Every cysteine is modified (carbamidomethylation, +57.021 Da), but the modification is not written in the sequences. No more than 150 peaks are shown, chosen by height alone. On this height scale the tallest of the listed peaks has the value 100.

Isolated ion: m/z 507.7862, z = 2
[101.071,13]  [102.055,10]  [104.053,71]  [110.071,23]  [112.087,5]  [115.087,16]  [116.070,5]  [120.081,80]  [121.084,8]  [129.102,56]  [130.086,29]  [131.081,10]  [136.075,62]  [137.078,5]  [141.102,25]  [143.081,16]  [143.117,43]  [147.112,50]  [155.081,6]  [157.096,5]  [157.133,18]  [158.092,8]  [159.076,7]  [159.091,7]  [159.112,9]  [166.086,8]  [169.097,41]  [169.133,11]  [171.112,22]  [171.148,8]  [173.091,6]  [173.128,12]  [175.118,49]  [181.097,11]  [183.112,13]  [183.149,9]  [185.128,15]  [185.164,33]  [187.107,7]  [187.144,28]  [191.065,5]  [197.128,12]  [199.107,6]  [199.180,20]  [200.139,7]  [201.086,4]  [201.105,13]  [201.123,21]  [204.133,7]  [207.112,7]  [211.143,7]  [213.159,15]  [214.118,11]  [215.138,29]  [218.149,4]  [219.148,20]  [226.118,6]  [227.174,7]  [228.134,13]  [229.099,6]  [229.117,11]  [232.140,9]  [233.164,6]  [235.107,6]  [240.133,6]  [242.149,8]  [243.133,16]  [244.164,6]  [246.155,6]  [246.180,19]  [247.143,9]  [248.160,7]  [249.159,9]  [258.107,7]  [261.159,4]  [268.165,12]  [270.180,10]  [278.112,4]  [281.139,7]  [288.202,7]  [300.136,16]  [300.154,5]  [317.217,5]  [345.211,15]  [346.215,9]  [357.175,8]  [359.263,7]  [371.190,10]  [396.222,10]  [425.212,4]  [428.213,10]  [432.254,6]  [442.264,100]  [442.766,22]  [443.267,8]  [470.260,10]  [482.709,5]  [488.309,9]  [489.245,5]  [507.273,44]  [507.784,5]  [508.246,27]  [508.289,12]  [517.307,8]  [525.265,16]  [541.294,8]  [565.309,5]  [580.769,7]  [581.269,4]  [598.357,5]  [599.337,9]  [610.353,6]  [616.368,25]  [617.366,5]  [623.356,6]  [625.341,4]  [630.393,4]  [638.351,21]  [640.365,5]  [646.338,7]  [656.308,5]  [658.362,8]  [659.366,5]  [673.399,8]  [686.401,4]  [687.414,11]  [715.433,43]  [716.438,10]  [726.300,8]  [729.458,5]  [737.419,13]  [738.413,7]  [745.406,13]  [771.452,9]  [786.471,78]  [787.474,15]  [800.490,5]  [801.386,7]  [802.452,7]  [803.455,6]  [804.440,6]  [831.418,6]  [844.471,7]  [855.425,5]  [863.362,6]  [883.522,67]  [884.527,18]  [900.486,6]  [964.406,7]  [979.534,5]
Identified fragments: 147.112 is y1 +K; 246.180 is y2 +V; 359.263 is y3 +L; 488.309 is y4 +E; 616.368 is y5 +Q; 715.433 is y6 +V; 786.471 is y7 +A; 883.522 is y8 +P; 442.264 is y8++; 229.099 is b2 +MP; 300.136 is b3 +A; 656.308 is b6 +VQE; 129.102 is y1-H2O; 130.086 is y1-NH3; 598.357 is y5-H2O; 599.337 is y5-NH3; 201.105 is a2; 507.784 is p++; 268.165 is internal-PAV; 357.175 is internal-VQE; 371.190 is internal-QEL; 396.222 is internal-PAVQ; 428.213 is internal-AVQE; 470.260 is internal-VQEL; 525.265 is internal-PAVQE; 638.351 is internal-PAVQEL; 101.071 is imm Q; 102.055 is imm E; 104.053 is imm M; 442.766 is y8++ iso1; 443.267 is y8++ iso2; 617.366 is y5 iso1; 716.438 is y6 iso1; 787.474 is y7 iso1; 884.527 is y8 iso1
Candidate sequences:
1. MPAVQELVK, near certain, 99%
Modifications: none
Precursor error: -0.1 ppm
Backbone bonds with an ion: 8 of 8
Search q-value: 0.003
Measured neutral mass: 1013.558 Da
Residues the ladder does not order: none

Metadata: Sample details: organism: Homo sapiens; material: ancient dental calculus; protein fraction: insoluble (GuHCl). The enzyme used for digestion was trypsin.